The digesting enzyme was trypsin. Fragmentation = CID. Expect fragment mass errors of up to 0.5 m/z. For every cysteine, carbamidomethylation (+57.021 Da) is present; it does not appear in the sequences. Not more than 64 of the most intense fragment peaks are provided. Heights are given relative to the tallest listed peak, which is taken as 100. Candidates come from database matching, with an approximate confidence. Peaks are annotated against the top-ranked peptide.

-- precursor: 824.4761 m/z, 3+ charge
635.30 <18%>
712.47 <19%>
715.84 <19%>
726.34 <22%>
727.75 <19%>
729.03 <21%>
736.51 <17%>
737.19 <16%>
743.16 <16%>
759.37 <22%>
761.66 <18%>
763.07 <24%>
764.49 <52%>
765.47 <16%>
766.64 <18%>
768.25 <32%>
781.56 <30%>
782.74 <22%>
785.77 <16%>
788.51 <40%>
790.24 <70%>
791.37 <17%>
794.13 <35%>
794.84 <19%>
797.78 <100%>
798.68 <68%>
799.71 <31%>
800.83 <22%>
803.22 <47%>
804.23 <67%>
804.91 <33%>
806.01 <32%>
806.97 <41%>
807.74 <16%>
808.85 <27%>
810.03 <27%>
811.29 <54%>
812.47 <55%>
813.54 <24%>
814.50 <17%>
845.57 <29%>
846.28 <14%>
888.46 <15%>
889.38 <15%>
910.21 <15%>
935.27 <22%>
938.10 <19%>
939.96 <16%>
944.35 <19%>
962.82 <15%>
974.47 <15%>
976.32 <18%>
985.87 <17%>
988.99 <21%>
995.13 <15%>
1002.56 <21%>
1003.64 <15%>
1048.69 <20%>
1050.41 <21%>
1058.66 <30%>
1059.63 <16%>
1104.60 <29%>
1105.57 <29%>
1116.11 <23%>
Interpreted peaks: -
Best candidate: no reliable match
Observed mass: 2470.406 Da